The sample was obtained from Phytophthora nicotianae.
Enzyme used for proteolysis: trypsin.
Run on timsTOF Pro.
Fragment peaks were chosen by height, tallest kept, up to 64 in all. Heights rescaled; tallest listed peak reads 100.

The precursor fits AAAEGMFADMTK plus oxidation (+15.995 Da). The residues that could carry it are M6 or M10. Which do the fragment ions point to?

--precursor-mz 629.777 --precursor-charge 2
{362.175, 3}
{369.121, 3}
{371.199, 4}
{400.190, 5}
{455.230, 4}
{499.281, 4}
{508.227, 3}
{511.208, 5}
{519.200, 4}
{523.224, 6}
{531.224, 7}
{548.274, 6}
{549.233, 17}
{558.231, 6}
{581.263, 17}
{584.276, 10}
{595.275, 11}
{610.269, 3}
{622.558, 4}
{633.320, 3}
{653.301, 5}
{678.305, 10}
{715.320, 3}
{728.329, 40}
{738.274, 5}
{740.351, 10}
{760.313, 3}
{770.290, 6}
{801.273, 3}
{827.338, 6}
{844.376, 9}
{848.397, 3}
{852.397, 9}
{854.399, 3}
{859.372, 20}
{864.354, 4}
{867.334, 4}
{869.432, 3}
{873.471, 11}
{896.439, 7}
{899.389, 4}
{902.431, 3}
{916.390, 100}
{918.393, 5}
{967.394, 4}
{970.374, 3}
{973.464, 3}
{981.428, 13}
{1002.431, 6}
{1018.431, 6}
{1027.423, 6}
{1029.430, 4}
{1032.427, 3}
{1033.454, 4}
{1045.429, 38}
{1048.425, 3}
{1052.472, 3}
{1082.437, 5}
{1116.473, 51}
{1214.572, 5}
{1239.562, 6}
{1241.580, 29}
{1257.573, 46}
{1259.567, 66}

On the basis of y5 at 581.263, b7 at 678.305 and y6 at 728.329, the site that fits is M10, not M6. The position is M10, as in AAAEGMFADM(ox)TK.

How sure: confident
Assignments: 400.190 (b5) | 523.224 (y9²⁺) | 531.224 (b6) | 581.263 (y5) | 678.305 (b7) | 728.329 (y6) | 852.397 (y8-CH4SO) | 859.372 (y7) | 864.354 (b9) | 916.390 (y8) | 1027.423 (y9-H2O) | 1045.429 (y9) | 1052.472 (y10-CH4SO) | 1116.473 (y10)